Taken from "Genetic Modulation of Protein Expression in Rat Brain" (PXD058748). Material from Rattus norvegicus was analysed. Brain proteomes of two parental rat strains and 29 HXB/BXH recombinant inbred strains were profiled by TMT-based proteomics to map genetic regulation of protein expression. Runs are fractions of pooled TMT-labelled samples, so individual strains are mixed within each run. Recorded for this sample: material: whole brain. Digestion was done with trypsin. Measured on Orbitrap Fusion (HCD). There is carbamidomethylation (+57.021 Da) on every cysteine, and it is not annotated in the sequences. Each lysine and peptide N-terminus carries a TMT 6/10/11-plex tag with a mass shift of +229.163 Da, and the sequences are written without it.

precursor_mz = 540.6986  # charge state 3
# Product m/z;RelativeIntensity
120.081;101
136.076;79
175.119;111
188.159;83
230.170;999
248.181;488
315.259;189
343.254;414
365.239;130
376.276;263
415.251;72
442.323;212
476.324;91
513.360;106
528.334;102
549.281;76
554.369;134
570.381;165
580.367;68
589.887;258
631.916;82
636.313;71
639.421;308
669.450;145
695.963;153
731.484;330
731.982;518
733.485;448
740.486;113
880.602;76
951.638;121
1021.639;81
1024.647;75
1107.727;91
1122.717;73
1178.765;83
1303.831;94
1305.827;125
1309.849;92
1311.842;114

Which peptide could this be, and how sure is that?
LVAGVAFKK
Match confidence: almost certain, 99%

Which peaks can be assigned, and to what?
120.08 -> imm(F) | 230.17 -> whole tag | 315.26 -> a1 | 343.25 -> b1 | 376.28 -> y1 | 442.32 -> b2 | 476.32 -> y4++ | 513.36 -> b3 | 554.37 -> y6++ | 570.38 -> b4 | 589.89 -> y7++ | 639.42 -> y8++ | 669.45 -> b5 | 740.49 -> b6 | 880.60 -> y3 | 951.64 -> y4 | 1107.73 -> y6 | 1178.77 -> y7

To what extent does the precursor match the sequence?
Against the calculated m/z of 540.6987, the error is -0.2 ppm.

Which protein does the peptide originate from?
T-complex protein 1 subunit eta (Cct7, A0A8I6AR12), residues 210 to 218 (not unique: other genes encoding it, 1).

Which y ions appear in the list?
y1, y3, y4, y6, y7 and y8.